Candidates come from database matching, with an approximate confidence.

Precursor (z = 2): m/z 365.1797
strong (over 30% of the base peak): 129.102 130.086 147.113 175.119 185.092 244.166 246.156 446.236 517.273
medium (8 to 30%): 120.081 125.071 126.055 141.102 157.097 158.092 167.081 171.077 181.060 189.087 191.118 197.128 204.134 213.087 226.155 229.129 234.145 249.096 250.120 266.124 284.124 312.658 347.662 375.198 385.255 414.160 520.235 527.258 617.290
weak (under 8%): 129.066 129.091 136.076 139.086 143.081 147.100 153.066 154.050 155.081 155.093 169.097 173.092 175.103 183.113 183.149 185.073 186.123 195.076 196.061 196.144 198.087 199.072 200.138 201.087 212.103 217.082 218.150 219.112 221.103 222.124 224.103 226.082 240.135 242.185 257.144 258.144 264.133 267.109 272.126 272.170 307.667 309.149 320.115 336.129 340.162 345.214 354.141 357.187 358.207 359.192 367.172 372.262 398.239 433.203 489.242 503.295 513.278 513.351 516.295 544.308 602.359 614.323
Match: DPAAEAR
How sure: 99%
Modifications: none | Elemental formula: C29H48N10O12 | Error: -0.6 ppm | Share of listed intensity explained: 36% | Cleavages seen: 6 of 6 | From protein: Dolichyl-diphosphooligosaccharide--protein glycosyltransferase subunit 1 (Rpn1, Q91YQ5) | Location: 467-473 | Precursor neutral mass: 728.345 Da | Residues whose order the peaks leave open: none
Assigned peaks:
| m/z | ion |
|---|---|
| 175.119 | y1 |
| 246.156 | y2 |
| 375.198 | y3 |
| 446.236 | y4 |
| 517.273 | y5 |
| 614.323 | y6 |
| 307.667 | y6²⁺ |
| 213.087 | b2 |
| 284.124 | b3 |
| 158.092 | y1-NH3 |
| 229.129 | y2-NH3 |
| 357.187 | y3-H2O |
| 195.076 | b2-H2O |
| 185.092 | a2 |
| 240.135 | int. PAA |
| 272.126 | int. AAE |

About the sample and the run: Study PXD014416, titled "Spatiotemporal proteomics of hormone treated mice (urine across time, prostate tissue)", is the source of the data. Organism: Mus musculus. The sample: material: prostate; treatment: untreated; time: 8 weeks. Proteins were subjected to digestion with trypsin. Peptides were fragmented with HCD and the spectra were recorded on Q Exactive.